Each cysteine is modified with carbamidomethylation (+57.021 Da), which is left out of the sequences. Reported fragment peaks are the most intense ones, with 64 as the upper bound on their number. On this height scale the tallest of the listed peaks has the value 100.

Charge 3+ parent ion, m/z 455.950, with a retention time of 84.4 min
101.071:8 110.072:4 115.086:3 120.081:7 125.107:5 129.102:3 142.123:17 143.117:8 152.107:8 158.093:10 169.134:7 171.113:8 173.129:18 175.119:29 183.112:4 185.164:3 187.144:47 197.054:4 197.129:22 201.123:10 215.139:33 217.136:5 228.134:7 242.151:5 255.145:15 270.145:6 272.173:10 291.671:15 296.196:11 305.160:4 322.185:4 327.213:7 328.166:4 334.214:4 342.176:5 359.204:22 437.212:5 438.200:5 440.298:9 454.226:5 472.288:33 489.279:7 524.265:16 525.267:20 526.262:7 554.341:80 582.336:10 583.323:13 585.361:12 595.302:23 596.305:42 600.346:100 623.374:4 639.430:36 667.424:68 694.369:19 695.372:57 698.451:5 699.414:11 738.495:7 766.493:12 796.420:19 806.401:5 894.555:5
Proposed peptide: RGILNLVQISPR - 99%
PTMs: none; Monoisotopic mass: 1364.8252 Da; Cleavages seen: 9 of 11; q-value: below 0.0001; Observed mass: 1364.828 Da
Fragment ions:
mz,ion
600.35,y_5
554.34,b_5
667.42,b_6
639.43,a_6
472.29,y_4
175.12,y_1
359.20,y_3
173.13,IS-CO internal
291.67,y_5-H2O^2+
255.15,y_2-NH3
583.32,y_5-NH3
766.49,b_7
699.41,y_6
582.34,y_5-H2O
201.12,IS internal
158.09,y_1-NH3
272.17,y_2
440.30,b_4
143.12,GI-CO internal
101.07,Q immonium
171.11,GI internal
738.50,a_7
327.21,b_3
228.13,y_4-NH3^2+
242.15,QI internal
894.56,b_8
342.18,y_3-NH3
183.11,IS-H2O internal
334.21,b_6^2+

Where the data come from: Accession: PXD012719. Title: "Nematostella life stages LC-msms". The sample is from Nematostella vectensis. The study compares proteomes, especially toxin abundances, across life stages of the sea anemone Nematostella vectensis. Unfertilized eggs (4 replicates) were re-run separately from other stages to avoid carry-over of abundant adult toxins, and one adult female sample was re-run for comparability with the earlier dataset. The sample was digested using trypsin. Setup: Q Exactive, HCD.